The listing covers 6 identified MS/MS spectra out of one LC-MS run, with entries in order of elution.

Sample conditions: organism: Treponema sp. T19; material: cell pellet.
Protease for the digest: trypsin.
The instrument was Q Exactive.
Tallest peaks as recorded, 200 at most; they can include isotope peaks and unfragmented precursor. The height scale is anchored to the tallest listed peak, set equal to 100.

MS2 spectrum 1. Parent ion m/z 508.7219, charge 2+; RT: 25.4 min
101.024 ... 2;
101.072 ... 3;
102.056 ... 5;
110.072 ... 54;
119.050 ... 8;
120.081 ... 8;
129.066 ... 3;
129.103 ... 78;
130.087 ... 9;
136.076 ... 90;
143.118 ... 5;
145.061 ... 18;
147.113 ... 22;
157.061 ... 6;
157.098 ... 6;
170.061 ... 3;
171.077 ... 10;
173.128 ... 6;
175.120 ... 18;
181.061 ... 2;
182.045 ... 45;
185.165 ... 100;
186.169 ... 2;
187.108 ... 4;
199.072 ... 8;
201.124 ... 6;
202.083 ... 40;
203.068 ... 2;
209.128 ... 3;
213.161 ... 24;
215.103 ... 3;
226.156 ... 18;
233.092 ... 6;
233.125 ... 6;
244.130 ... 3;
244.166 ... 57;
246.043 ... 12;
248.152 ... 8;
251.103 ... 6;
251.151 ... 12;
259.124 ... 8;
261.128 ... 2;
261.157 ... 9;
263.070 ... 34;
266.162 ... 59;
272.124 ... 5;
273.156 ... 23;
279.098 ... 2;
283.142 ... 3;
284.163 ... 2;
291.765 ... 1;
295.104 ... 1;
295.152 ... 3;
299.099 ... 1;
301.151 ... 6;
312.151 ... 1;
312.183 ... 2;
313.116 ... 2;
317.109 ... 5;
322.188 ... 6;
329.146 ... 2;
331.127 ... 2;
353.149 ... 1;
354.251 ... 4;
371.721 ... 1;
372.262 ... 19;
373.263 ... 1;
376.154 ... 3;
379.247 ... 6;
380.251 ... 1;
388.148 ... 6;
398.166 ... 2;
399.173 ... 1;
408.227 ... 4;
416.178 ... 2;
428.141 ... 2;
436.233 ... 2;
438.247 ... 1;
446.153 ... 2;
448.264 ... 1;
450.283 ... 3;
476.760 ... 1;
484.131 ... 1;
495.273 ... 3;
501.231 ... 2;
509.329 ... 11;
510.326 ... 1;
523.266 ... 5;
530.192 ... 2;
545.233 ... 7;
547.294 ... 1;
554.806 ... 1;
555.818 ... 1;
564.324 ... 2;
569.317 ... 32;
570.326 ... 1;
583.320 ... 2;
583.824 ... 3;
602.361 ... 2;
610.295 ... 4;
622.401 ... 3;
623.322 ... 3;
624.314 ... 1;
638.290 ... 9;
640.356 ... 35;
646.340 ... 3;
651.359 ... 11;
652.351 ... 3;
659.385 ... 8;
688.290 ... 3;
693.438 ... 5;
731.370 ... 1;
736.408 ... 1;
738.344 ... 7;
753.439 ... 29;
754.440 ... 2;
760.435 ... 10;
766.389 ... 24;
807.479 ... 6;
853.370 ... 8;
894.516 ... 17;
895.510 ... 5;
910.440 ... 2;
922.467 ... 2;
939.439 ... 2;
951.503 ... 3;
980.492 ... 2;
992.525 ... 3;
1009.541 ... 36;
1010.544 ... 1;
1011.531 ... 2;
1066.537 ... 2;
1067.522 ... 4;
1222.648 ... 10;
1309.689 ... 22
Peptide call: YDDNTFNK
P(correct): 90%
Share of listed intensity explained: 19%
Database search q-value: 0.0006
Fragment assignments: 120.081 is Imm-F | 129.103 is y1-H2O | 130.087 is y1-NH3 | 136.076 is Imm-Y | 147.113 is y1 | 244.130 is y2-NH3 | 251.103 is a2 | 261.157 is y2 | 279.098 is b2 | 408.227 is y3 | 623.322 is y5 | 738.344 is y6 | 853.370 is y7
Probable co-eluting peptide: VLSGGVDSNALHKPK (3+), giving 213.161 is b2 | 244.166 is y2 | 372.262 is y3 | 622.401 is y5 | 693.438 is y6 | 894.516 is y8 | 1009.541 is y9 | 1309.689 is y13

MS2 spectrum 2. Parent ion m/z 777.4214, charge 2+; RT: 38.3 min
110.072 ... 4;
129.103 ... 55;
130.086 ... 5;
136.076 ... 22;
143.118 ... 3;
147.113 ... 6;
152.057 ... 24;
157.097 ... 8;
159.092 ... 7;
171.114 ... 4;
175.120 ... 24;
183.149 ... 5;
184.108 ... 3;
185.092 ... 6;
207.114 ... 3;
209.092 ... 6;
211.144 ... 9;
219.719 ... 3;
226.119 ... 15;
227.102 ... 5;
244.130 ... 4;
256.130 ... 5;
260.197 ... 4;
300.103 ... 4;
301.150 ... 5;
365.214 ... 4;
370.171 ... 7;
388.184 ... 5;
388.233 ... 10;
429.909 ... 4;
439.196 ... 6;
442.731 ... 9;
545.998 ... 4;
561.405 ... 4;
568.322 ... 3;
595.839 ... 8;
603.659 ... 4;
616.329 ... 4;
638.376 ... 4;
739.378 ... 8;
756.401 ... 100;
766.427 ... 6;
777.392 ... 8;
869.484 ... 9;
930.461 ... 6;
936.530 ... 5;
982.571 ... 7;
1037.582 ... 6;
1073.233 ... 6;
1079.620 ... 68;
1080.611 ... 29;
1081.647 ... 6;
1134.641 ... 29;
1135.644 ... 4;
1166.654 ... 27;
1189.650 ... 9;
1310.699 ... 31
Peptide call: DKGSSPIIPLNQER
P(correct): 99%
Share of listed intensity explained: 51%
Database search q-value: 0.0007
Fragment assignments: 157.097 is int(SP-CO) | 175.120 is y1 | 183.149 is int(PI-CO) | 185.092 is int(SP) | 211.144 is int(PI) | 226.119 is b2-H2O | 227.102 is b2-NH3 | 244.130 is b2 | 301.150 is b3 | 370.171 is b4-H2O | 388.184 is b4 | 739.378 is y6-NH3 | 756.401 is y6 | 869.484 is y7 | 982.571 is y8 | 1079.620 is y9 | 1166.654 is y10 | 1310.699 is y12

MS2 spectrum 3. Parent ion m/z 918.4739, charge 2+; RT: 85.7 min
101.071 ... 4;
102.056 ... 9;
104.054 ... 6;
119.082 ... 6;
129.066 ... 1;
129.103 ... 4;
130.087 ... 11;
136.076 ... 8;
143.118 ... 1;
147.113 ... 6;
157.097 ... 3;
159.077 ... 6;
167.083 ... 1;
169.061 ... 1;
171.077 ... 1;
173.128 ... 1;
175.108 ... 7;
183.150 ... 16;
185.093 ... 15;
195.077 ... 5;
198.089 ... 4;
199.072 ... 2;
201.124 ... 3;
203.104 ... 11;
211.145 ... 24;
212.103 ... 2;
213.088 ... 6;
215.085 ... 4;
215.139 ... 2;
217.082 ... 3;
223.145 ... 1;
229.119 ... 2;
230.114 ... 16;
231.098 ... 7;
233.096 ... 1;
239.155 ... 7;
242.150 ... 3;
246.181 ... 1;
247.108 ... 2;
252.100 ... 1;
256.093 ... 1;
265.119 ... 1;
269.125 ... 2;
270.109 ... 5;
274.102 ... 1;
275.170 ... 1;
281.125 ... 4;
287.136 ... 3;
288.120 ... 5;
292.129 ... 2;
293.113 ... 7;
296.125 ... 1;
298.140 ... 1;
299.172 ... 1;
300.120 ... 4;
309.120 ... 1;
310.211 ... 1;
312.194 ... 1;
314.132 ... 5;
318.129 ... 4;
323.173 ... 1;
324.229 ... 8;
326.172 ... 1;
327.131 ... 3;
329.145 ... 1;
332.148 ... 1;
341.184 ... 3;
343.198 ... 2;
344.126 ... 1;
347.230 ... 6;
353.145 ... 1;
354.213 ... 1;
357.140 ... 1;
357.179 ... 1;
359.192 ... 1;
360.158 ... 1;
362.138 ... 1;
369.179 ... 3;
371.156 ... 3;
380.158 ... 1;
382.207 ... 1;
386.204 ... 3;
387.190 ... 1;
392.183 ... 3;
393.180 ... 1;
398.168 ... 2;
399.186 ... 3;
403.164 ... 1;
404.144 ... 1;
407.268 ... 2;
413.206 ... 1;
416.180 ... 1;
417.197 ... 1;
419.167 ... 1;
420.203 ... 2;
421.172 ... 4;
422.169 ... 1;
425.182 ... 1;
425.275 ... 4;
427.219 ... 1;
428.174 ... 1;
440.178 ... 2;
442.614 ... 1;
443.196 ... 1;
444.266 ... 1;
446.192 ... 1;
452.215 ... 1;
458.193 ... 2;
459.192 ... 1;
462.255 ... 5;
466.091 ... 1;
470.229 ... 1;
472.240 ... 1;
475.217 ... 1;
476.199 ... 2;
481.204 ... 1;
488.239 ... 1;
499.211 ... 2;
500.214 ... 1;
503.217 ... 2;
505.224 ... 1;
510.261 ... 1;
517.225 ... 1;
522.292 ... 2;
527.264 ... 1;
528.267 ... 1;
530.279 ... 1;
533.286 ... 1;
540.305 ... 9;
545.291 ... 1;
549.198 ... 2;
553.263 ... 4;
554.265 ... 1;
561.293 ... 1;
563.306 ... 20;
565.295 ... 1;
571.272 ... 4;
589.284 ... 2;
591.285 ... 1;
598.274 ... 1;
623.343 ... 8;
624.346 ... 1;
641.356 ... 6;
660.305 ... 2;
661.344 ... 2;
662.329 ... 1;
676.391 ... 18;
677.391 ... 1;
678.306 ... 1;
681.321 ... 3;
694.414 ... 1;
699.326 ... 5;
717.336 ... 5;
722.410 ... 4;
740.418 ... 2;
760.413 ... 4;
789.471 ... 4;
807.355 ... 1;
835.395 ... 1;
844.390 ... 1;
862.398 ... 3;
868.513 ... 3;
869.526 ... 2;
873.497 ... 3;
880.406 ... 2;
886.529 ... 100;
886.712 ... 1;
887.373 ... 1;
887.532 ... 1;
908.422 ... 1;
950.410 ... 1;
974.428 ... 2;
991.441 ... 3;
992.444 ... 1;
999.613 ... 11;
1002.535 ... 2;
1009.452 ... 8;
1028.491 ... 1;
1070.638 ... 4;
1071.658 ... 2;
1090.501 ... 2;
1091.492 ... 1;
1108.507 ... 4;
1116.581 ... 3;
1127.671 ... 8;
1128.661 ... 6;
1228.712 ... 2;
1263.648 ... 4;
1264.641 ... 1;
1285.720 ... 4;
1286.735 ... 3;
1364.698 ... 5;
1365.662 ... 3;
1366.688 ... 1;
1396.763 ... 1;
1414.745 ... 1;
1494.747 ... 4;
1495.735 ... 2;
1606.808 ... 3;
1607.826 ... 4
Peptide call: TQLETFNEIVQLNRM
P(correct): 90%
Share of listed intensity explained: 11%
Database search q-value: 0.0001
Fragment assignments: 101.071 is Imm-Q | 102.056 is Imm-E | 104.054 is Imm-M | 212.103 is b2-H2O | 213.088 is b2-NH3 | 230.114 is b2 | 326.172 is b3-NH3 | 343.198 is b3 | 420.203 is y3 | 472.240 is b4 | 533.286 is y4 | 661.344 is y5 | 760.413 is y6 | 873.497 is y7 | 1002.535 is y8 | 1116.581 is y9 | 1263.648 is y10 | 1264.641 is y10 M+1 | 1364.698 is y11 | 1606.808 is y13
Probable co-eluting peptide: TTESGLQYEVMTEGTGAIPLITDTVK (3+), giving 147.113 is y1 | 203.104 is b2 | 246.181 is y2 | 347.230 is y3 | 462.255 is y4 | 476.199 is b5 | 563.306 is y5 | 589.284 is b6 | 676.391 is y6 | 717.336 is b7 | 789.471 is y7 | 880.406 is b8 | 886.529 is y8 | 999.613 is y9 | 1009.452 is b9 | 1070.638 is y10 | 1108.507 is b10 | 1127.671 is y11 | 1228.712 is y12

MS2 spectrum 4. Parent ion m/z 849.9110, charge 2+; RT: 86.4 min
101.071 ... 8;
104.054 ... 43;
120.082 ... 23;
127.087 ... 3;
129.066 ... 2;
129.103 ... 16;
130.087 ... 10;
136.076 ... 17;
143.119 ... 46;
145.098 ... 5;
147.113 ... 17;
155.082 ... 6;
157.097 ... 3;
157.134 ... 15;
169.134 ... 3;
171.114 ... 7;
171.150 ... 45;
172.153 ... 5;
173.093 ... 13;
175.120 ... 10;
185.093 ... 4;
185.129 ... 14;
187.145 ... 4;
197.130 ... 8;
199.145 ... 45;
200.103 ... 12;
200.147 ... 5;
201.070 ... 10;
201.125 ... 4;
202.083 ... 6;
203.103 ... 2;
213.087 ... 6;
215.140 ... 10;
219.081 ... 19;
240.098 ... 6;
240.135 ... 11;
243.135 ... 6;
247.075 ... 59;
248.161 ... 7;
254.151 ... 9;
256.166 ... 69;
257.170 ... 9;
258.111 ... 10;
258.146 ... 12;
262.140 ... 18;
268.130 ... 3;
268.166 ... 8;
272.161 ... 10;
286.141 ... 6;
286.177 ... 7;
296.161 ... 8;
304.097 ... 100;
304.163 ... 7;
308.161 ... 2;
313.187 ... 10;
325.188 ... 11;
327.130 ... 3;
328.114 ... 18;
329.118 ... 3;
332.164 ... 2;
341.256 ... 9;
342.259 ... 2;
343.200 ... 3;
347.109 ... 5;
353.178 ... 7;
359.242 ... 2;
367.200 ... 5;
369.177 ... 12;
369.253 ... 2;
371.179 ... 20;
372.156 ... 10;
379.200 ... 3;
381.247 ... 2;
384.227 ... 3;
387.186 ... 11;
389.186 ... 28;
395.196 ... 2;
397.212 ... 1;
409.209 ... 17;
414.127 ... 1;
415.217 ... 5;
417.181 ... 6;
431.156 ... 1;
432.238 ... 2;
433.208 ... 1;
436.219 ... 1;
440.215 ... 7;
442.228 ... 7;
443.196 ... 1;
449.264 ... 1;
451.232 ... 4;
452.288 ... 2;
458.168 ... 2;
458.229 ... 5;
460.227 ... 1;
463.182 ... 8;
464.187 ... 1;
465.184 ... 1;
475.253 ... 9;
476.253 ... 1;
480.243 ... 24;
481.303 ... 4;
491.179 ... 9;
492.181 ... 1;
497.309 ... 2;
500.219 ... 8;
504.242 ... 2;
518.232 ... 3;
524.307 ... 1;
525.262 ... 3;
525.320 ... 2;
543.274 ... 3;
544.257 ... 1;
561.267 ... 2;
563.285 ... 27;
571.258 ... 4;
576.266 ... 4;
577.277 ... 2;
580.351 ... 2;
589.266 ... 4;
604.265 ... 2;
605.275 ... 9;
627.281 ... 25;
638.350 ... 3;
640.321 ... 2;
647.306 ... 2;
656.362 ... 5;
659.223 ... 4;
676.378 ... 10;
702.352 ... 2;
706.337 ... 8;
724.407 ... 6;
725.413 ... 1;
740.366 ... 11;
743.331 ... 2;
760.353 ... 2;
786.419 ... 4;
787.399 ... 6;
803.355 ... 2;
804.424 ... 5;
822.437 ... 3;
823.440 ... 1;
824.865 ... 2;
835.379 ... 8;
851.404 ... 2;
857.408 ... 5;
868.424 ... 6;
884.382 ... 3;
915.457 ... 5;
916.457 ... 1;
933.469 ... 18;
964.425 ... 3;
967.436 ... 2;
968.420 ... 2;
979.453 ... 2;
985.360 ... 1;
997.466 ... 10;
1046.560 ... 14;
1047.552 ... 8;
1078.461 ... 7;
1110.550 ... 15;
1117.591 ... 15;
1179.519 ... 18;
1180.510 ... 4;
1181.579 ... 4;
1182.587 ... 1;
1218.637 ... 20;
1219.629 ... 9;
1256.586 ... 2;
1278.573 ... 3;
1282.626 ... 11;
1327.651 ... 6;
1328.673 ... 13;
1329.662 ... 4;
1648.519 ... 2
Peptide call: MDGITALEQIM(ox)AFDK
P(correct): 99%
Share of listed intensity explained: 44%
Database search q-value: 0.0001
Fragment assignments: 101.071 is Imm-Q | 104.054 is Imm-M | 120.082 is Imm-F | 129.103 is y1-H2O | 130.087 is y1-NH3 | 147.113 is y1 | 219.081 is a2 | 247.075 is b2 | 254.151 is int(GIT-H2O) | 262.140 is y2 | 268.166 is int(ITA-H2O) | 272.161 is int(GIT) | 286.141 is int(DGI) | 286.177 is int(ITA) | 304.097 is b3 | 332.164 is int(IM(ox)A) | 343.200 is int(GITA) | 387.186 is int(DGIT) | 389.186 is a4 | 409.209 is y3 | 415.217 is int(TALE) | 417.181 is b4 | 442.228 is int(ALEQ) | 480.243 is y4 | 500.219 is b5-H2O | 518.232 is b5 | 561.267 is a6 | 563.285 is y5-CH4SO | 571.258 is b6-H2O | 589.266 is b6 | 627.281 is y5 | 702.352 is b7 | 740.366 is y6 | 804.424 is y7-CH4SO | 868.424 is y7 | 933.469 is y8-CH4SO | 979.453 is y8-H2O | 997.466 is y8 | 1046.560 is y9-CH4SO | 1110.550 is y9 | 1117.591 is y10-CH4SO | 1181.579 is y10 | 1182.587 is y10 M+1 | 1218.637 is y11-CH4SO | 1282.626 is y11
Probable co-eluting peptide: QALALLTISDNMVTNEETTAEER (3+), giving 175.120 is y1 | 200.103 is b2 | 304.163 is y2 | 313.187 is b3 | 384.227 is b4 | 433.208 is y3 | 497.309 is b5 | 504.242 is y4 | 706.337 is y6 | 835.379 is y7 | 964.425 is y8 | 1078.461 is y9 | 1179.519 is y10

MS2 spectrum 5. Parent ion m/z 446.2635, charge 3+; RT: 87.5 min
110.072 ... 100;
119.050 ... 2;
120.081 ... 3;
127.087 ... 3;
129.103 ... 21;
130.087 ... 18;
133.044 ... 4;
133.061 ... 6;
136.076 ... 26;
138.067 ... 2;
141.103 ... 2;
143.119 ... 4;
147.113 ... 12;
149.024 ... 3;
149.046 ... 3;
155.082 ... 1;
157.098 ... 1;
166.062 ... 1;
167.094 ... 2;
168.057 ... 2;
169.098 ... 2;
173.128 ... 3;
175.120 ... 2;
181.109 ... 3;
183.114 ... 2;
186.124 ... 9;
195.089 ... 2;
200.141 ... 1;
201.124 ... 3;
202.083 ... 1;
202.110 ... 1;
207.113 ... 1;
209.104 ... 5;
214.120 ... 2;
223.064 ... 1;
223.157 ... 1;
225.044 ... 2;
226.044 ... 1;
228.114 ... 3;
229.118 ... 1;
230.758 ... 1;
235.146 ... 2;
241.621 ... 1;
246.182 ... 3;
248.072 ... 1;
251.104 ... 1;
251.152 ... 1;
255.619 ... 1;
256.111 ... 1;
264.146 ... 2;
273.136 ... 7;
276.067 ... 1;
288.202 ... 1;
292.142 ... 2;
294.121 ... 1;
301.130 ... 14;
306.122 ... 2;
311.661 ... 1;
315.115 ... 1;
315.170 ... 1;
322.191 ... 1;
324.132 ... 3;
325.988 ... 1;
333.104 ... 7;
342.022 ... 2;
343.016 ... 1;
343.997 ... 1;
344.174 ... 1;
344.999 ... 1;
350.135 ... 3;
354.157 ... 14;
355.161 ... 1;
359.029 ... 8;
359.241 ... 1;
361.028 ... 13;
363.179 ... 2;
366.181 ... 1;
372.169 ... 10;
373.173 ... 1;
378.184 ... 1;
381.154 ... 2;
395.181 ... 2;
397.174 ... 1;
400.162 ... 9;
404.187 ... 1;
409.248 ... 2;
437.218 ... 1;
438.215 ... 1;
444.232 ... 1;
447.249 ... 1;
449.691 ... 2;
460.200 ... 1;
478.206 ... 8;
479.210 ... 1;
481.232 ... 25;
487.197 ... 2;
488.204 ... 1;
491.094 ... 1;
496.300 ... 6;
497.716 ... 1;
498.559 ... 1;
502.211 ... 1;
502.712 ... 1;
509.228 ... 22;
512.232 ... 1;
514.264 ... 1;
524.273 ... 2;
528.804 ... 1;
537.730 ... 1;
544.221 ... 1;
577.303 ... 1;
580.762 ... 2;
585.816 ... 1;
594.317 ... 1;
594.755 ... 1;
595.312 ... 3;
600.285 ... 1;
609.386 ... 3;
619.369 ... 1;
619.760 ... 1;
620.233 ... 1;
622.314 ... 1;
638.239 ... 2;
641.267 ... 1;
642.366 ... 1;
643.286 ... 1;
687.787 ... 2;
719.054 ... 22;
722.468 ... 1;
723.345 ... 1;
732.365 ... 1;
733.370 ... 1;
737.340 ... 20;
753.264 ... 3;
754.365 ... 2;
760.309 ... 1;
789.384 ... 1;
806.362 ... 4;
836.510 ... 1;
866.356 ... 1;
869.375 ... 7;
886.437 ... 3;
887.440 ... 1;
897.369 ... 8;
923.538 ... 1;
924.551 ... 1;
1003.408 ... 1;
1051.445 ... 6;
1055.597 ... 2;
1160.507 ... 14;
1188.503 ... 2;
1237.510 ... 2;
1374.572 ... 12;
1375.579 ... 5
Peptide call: NVVTSNIIHALR
P(correct): 99%
Share of listed intensity explained: 21%
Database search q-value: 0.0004
Fragment assignments: 110.072 is Imm-H | 175.120 is y1 | 186.124 is a2 | 214.120 is b2 | 288.202 is y2 | 315.170 is int(SNI) | 322.191 is int(IHA) | 359.241 is y3 | 496.300 is y4 | 609.386 is y5 | 722.468 is y6 | 836.510 is y7 | 923.538 is y8
Probable co-eluting peptide: HYAHIDC(cam)PGHADYVK (4+), giving 147.113 is y1 | 246.182 is y2 | 301.130 is b2 | 372.169 is b3 | 409.248 is y3 | 509.228 is b4 | 524.273 is y4 | 595.312 is y5 | 622.314 is b5 | 732.365 is y6 | 737.340 is b6 | 897.369 is b7 | 1051.445 is b9 | 1188.503 is b10 | 1374.572 is b12

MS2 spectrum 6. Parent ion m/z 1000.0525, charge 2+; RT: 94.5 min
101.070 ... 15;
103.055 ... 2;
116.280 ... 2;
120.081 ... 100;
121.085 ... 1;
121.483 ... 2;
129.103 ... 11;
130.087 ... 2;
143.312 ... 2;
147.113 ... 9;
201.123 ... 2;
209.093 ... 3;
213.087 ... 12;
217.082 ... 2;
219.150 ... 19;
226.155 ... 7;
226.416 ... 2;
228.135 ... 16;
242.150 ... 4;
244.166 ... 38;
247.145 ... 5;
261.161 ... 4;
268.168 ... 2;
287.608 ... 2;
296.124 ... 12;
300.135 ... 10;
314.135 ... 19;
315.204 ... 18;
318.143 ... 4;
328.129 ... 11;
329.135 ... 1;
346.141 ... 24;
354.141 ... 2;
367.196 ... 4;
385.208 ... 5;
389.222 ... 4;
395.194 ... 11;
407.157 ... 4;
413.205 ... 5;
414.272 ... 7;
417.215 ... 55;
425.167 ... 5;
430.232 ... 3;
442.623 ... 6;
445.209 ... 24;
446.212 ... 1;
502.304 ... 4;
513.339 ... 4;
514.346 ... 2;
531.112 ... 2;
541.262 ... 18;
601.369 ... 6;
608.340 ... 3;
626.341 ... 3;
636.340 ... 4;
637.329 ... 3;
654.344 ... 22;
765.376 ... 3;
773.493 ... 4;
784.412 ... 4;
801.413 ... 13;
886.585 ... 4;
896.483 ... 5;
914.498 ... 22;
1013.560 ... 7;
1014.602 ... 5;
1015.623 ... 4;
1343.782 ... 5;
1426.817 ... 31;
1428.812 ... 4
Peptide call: (pyro)-QSFVQPDTVQLFLVVAPK
P(correct): 99%
Share of listed intensity explained: 72%
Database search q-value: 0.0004
Fragment assignments: 101.070 is Imm-Q | 120.081 is Imm-F | 121.085 is Imm-F M+1 | 129.103 is y1-H2O | 130.087 is y1-NH3 | 147.113 is y1 | 201.123 is int(TV) | 213.087 is int(PD) | 217.082 is int(DT) | 219.150 is int(FV-CO) | 226.155 is y2-H2O | 228.135 is int(VQ) | 242.150 is int(QL) | 244.166 is y2 | 247.145 is int(FV) | 261.161 is int(LF) | 268.168 is int(VAP) | 296.124 is int(PDT-H2O) | 314.135 is int(PDT) | 315.204 is y3 | 318.143 is a3 | 328.129 is b3-H2O | 329.135 is b3-H2O M+1 | 346.141 is b3 | 389.222 is int(QLF) | 413.205 is int(PDTV) | 414.272 is y4 | 417.215 is a4 | 445.209 is b4 | 446.212 is b4 M+1 | 502.304 is int(QLFL) | 513.339 is y5 | 514.346 is y5 M+1 | 541.262 is int(PDTVQ) | 654.344 is int(PDTVQL) | 773.493 is y7 | 886.585 is y8